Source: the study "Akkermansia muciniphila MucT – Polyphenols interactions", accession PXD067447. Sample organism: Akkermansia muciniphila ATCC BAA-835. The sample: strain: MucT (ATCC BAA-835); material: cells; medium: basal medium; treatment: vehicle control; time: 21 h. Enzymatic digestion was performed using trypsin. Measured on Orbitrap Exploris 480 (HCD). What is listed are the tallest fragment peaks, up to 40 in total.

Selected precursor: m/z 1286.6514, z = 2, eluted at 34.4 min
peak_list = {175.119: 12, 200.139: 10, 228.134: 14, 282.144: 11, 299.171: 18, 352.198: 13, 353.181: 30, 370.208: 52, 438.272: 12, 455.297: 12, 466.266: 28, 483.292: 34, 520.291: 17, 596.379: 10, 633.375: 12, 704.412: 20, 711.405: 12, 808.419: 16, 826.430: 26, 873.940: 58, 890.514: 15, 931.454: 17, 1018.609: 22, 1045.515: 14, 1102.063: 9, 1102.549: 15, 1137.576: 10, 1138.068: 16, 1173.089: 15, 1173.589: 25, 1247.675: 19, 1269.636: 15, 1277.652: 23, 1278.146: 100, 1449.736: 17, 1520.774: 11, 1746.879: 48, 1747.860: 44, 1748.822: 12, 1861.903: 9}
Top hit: QVAAILDDPEASDNDKSVALTMLR [firm]
Elemental formula: C108H182N30O40S; Matched intensity: 88%; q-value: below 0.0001; Protein: Fumarate hydratase class I (Amuc_2144, B2UPS4); Protein positions: 69-92; Taxon: Akkermansia muciniphila; Precursor neutral mass: 2571.288 Da; Residues the ladder does not order: Q1-V2, P9-E10, S12-D13, N14-D15, S17-V18, T21-L23
Identified fragments:
m/z 1278.146: p-NH3 2+
m/z 873.940: y16 2+
m/z 370.208: b4
m/z 1746.879: y16
m/z 483.292: b5
m/z 353.181: b4-NH3
m/z 466.266: b5-NH3
m/z 826.430: b8
m/z 1173.589: y22 2+ isotope
m/z 1277.652: p-H2O 2+
m/z 1018.609: y9
m/z 704.412: y6
m/z 1247.675: y11
m/z 299.171: b3
m/z 520.291: y4
m/z 931.454: y17 2+
m/z 1449.736: y13
m/z 808.419: b8-H2O
m/z 1138.068: y21 2+ isotope
m/z 890.514: y8
m/z 1173.089: y22 2+
m/z 1045.515: y19 2+
m/z 228.134: b2
m/z 352.198: b4-H2O
m/z 633.375: y5
m/z 175.119: y1
m/z 711.405: b7
m/z 455.297: a5
m/z 282.144: b3-NH3
m/z 1520.774: y14
m/z 596.379: b6
m/z 200.139: a2
m/z 1137.576: y21 2+
m/z 1861.903: y17